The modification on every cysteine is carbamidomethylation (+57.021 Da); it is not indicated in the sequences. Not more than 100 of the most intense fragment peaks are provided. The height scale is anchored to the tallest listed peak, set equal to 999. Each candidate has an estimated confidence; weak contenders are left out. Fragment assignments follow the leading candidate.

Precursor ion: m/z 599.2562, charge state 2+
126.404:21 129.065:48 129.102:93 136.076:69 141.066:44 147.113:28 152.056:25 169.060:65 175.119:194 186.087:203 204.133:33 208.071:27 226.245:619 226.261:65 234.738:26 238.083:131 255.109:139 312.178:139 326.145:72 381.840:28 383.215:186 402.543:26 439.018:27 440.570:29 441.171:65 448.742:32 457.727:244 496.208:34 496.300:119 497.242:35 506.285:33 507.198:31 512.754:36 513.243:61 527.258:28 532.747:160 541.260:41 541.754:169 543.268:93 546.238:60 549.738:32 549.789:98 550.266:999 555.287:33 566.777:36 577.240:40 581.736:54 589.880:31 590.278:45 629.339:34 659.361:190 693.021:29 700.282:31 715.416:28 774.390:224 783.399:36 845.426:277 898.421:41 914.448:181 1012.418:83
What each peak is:
- y1 +R, 175.12
- y2 +H, 312.18
- y3 +A, 383.22
- y4 +L, 496.30
- y5 +Y, 659.36
- y6 +D, 774.39
- y7 +A, 845.43
- y8 +S(+79.97), 1012.42
- b2 +GQ, 186.09
- y8-H3PO4, 914.45
- y8-H3PO4++, 457.73
- b2-NH3, 169.06
- b3-H3PO4, 255.11
- b4-H3PO4, 326.15
- b5-H3PO4, 441.17
- p-H3PO4++, 550.27
- imm Y, 136.08
Proposed sequence: GQS(+79.97)ADYLAHR
Assignment confidence: very strong
Modifications: phosphorylation on S3 | Precursor mass error: +0.2 ppm | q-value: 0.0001

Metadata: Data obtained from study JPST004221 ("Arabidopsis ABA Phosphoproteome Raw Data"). The sample is from Arabidopsis thaliana. Digestion enzyme: trypsin. The measurements used Q Exactive as the mass spectrometer and HCD for fragmentation.